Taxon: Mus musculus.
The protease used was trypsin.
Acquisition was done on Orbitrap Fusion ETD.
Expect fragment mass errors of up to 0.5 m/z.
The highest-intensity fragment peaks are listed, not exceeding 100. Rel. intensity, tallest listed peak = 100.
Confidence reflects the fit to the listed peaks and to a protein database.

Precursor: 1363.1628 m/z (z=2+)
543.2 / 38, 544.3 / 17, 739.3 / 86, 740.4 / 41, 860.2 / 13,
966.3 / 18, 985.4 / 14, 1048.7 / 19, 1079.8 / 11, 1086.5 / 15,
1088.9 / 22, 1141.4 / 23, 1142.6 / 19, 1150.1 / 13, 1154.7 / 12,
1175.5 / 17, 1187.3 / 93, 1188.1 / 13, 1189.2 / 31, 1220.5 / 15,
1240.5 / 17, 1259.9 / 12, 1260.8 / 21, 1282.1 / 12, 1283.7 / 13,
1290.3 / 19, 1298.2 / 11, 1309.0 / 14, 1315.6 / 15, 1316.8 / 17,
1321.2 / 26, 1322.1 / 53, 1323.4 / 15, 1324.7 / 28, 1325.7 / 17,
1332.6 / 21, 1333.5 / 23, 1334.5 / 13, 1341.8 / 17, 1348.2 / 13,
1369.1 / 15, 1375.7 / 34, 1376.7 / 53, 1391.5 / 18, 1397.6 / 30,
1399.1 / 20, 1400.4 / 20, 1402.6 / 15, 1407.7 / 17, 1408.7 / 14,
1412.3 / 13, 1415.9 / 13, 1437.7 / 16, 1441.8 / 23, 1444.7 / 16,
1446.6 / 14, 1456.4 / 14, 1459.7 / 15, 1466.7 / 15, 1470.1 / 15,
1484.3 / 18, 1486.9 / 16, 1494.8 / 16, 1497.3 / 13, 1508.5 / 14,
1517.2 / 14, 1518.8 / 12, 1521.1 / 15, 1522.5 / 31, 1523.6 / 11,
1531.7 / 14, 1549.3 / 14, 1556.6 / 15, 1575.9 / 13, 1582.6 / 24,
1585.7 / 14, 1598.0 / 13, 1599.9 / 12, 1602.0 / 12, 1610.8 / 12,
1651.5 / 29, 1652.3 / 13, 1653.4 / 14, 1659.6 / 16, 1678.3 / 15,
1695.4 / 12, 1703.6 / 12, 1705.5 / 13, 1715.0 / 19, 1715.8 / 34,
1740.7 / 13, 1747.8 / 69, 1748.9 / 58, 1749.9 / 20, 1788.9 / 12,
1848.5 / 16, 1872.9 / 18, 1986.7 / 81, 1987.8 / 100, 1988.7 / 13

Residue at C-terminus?
Lysine, written K.

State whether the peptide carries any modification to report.
Yes. Present: carbamidomethylation on C7.

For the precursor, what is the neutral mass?
It is 2724.311 Da, since (m/z − 1.00728) × 2 gives that value.

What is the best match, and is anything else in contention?
NTAMLVC[Carbamidomethyl]STPQFPHGVMDPVPEVAK
Conf.: 0.99

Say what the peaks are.
543.2 is y5; 544.3 is y5 isotope; 739.3 is y7; 740.4 is y7 isotope; 860.2 is b8-NH3; 985.4 is y9; 1048.7 is y19 2+; 1141.4 is y11; 1154.7 is y21 2+; 1175.5 is a11; 1332.6 is b12-H2O; 1333.5 is b12-NH3; 1334.5 is b12-NH3 isotope; 1375.7 is y13; 1522.5 is y14; 1523.6 is y14 isotope; 1740.7 is b16; 1747.8 is y16; 1748.9 is y16 isotope; 1986.7 is b18; 1987.8 is b18 isotope

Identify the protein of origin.
Sphingosine-1-phosphate lyase 1 (Sgpl1, Q8R0X7), residues 279 to 303.

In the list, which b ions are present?
b16 and b18.

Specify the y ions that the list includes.
y5, y7, y9, y11, y13, y14, y16, y19 and y21.